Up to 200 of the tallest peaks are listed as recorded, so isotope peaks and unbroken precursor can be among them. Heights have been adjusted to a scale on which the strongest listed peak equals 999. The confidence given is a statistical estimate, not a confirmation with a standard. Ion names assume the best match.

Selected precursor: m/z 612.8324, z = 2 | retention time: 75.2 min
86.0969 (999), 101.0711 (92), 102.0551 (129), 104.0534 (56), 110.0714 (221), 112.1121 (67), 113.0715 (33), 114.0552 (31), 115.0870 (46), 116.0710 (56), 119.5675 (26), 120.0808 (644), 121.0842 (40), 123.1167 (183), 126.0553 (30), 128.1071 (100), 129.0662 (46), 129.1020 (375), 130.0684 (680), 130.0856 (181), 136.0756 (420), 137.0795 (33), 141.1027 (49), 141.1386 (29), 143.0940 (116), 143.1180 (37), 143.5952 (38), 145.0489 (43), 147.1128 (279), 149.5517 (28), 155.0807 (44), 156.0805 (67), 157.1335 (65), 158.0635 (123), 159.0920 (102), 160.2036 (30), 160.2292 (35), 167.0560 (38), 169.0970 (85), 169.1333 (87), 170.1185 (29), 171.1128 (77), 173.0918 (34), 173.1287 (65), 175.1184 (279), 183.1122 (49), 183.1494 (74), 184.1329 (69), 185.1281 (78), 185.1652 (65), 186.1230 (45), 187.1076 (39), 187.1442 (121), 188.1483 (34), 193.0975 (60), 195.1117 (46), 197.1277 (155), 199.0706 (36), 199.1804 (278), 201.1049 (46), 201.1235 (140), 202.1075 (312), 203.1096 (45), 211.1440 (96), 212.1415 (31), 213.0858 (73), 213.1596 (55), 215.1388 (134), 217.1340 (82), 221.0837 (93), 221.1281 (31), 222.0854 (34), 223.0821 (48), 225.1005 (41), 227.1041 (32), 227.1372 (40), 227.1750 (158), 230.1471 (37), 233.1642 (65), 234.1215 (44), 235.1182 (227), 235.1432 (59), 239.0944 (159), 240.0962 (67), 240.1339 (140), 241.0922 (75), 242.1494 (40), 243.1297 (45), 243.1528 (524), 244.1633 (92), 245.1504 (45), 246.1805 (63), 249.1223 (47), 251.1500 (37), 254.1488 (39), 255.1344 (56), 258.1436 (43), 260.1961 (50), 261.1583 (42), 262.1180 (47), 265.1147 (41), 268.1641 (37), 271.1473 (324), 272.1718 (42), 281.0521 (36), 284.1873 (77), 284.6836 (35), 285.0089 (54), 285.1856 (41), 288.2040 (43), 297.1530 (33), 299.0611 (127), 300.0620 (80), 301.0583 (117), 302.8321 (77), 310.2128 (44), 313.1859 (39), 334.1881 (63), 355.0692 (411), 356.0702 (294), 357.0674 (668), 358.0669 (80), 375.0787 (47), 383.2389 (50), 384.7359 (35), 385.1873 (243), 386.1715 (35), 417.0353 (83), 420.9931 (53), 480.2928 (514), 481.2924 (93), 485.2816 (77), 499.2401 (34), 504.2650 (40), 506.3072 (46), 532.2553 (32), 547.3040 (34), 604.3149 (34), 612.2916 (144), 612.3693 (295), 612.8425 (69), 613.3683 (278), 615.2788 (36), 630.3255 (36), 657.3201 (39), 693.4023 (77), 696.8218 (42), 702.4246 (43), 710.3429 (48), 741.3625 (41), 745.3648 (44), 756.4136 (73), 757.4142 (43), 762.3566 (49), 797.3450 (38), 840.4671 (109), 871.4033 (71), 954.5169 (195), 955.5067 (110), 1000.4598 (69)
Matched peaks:
147.11 → y1 +K
246.18 → y2 +V
383.24 → y3 +H
480.29 → y4 +P
693.40 → y6 +NV
840.47 → y7 +F
954.52 → y8 +N
158.06 → b1 +(+26.02)-M
271.15 → b2 +L
385.19 → b3 +N
532.26 → b4 +F
745.36 → b6 +NV
129.10 → y1-H2O
130.09 → y1-NH3
130.07 → a1
243.15 → a2
504.27 → a4
604.31 → parent-NH3²⁺
334.19 → int VPH
86.10 → imm(L/I)
104.05 → imm(M)
110.07 → imm(H)
120.08 → imm(F)
121.08 → imm(F) iso1
481.29 → y4 iso1
Plausible peptides:
* (+26.02)-MLNFNVPHVK [more likely than not]

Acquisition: In terms of species, the sample is from Mus musculus. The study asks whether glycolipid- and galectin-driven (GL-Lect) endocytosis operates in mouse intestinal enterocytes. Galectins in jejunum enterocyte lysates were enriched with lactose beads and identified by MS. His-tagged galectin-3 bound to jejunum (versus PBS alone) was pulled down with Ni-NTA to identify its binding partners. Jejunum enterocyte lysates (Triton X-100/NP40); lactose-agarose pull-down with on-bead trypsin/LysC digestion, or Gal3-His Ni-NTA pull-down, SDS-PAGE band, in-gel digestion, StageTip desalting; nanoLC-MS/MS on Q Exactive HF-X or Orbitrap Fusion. The sample: strain: C57BL/6; material: jejunum enterocytes. Proteins were proteolysed with trypsin. The data were collected using HCD fragmentation.